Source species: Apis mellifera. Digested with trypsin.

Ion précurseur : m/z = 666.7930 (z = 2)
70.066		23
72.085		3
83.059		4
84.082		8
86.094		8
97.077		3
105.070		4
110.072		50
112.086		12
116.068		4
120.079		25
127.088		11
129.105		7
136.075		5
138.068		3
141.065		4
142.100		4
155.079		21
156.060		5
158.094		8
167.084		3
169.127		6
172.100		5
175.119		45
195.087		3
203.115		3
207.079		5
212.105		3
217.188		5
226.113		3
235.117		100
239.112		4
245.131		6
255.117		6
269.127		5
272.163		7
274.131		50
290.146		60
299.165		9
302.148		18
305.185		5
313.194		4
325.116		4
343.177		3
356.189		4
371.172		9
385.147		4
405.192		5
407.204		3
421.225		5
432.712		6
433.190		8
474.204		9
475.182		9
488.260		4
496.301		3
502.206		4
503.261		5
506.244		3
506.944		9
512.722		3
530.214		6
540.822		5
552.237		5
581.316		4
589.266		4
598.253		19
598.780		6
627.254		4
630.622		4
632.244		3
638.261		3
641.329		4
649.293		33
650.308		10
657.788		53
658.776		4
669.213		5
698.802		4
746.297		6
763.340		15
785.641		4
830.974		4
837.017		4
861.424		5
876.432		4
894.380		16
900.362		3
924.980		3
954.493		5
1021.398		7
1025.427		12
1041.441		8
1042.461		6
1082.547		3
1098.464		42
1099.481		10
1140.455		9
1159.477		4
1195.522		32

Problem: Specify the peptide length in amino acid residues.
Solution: 11 residues.

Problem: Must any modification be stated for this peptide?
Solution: No, none.

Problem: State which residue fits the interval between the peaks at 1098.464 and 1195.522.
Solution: Peak-to-peak difference 97.058; matches proline (P), residue mass 97.053.

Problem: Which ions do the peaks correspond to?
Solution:
175.119  y1
290.146  y2
552.237  y4
649.293  y5
763.340  y6
894.380  y7
1041.441  y8
1098.464  y9
1195.522  y10
598.253  y10 2+
235.117  b2
158.094  y1-NH3
746.297  y6-NH3
512.722  y8-NH3 2+
589.266  y10-H2O 2+
274.131  b3-H2O
1025.427  b9-H2O
1140.455  b10-H2O
657.788  precursor-H2O 2+
127.088  internal-PG-CO
155.079  internal-PG
212.105  internal-NP
245.131  internal-PF
302.148  internal-PGF
433.190  internal-PGFM
474.204  internal-NPFD
475.182  internal-PFDD
70.066  imm P
110.072  imm H
112.086  imm R-NH3
120.079  imm F
1042.461  y8 isotope
1099.481  y9 isotope

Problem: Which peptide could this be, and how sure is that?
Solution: HPGFMNPFDDR (prob. 99%)